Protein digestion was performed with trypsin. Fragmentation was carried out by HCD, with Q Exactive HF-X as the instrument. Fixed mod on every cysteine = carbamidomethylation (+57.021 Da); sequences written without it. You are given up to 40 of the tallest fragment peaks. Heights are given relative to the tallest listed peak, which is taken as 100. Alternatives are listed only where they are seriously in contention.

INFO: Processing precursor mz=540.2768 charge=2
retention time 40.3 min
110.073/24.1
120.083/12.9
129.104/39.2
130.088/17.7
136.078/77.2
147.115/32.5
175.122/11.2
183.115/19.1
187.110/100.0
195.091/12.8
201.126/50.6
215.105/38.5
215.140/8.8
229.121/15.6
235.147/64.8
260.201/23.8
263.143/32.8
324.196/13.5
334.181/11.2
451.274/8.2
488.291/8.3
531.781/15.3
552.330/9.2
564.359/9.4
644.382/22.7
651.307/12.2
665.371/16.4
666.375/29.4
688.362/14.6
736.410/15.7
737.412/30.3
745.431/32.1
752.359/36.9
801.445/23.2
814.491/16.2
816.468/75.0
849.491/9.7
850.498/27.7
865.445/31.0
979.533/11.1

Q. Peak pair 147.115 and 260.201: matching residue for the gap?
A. They sit 113.086 apart, and that matches leucine or isoleucine (L/I) (residue mass 113.084).

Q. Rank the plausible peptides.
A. DVLTM[+15.9949]EDLK (0.99)

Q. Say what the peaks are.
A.
| m/z | ion |
|---|---|
| 187.110 | a(2) |
| 129.104 | y(1)-H2O |
| 215.105 | b(2) |
| 752.359 | y(6) |
| 147.115 | y(1) |
| 865.445 | y(7) |
| 260.201 | y(2) |
| 801.445 | y(7)-CH4SO |
| 130.088 | y(1)-NH3 |
| 688.362 | y(6)-CH4SO |
| 651.307 | y(5) |

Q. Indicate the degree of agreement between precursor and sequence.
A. The error is +16.1 ppm relative to the theoretical m/z of 540.2681.

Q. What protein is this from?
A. RNA-binding transcriptional accessory protein (CKN69_05935, A0A2R8A344, Carnobacterium divergens), residues 643 to 651 (not unique: other genes encoding it, 2).

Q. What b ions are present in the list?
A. b2.